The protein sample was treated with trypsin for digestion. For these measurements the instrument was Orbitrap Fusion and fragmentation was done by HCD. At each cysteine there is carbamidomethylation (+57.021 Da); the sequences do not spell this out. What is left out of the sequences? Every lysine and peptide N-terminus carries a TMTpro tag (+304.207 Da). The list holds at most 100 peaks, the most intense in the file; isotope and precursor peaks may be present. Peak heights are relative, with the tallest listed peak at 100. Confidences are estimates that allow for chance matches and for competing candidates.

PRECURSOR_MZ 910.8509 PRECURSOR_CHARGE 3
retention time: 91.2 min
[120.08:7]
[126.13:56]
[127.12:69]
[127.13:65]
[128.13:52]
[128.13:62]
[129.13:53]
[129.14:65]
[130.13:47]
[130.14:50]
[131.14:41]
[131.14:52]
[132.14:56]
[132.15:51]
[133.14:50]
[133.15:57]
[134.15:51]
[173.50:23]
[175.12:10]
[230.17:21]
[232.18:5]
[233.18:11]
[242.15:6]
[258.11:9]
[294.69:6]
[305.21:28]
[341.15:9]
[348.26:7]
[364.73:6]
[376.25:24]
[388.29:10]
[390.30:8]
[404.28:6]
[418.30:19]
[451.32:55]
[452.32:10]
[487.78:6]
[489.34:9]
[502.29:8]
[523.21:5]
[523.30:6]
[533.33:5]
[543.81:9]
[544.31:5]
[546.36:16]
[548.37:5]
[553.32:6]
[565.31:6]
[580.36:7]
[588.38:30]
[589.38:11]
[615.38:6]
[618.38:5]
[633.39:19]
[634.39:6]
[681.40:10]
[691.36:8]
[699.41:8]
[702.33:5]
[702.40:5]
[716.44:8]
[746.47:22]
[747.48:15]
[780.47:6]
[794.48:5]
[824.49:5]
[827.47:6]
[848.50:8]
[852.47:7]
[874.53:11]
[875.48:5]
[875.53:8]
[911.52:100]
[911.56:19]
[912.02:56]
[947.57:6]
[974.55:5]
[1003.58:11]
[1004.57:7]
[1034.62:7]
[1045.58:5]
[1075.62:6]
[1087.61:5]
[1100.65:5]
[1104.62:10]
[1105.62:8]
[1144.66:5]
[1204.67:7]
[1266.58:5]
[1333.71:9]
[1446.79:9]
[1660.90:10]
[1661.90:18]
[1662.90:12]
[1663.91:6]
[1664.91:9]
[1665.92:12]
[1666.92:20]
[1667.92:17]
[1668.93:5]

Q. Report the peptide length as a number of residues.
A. Its length is 19 residues.

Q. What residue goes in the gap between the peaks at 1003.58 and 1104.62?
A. Gap 101.04: threonine (T), residue mass 101.05.

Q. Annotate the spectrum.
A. 451.32 = y1; 588.38 = y2; 294.69 = y2++; 716.44 = y3; 418.30 = b1; 546.36 = b2; 633.39 = b3; 746.47 = b4; 874.53 = b5; 1003.58 = b6; 1104.62 = b7; 699.41 = y3-NH3; 827.47 = y4-NH3; 615.38 = b3-H2O; 390.30 = a1; 305.21 = cleaved tag; 126.13 = reporter; 127.12 = reporter; 127.13 = reporter; 128.13 = reporter; 128.13 = reporter; 129.13 = reporter; 129.14 = reporter; 130.13 = reporter; 130.14 = reporter; 131.14 = reporter; 131.14 = reporter; 132.14 = reporter; 132.15 = reporter; 133.14 = reporter; 133.15 = reporter; 134.15 = reporter; 452.32 = y1 isotope; 589.38 = y2 isotope; 634.39 = b3 isotope; 747.48 = b4 isotope; 875.53 = b5 isotope; 1004.57 = b6 isotope; 1105.62 = b7 isotope

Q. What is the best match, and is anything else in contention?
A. LQSIQETLQGTQAALQQHK
Match confidence: 0.99
Other candidates: -
Likely also present: AIEEQVAVIYAGVR, 2+, precursor 911.52. Ions: 175.12 = y1; 489.34 = b2; 565.31 = y5; 618.38 = b3; 848.50 = y8; 875.48 = b5; 947.57 = y9; 974.55 = b6; 1045.58 = b7; 1075.62 = y10; 1144.66 = b8; 1204.67 = y11; 1333.71 = y12; 1446.79 = y13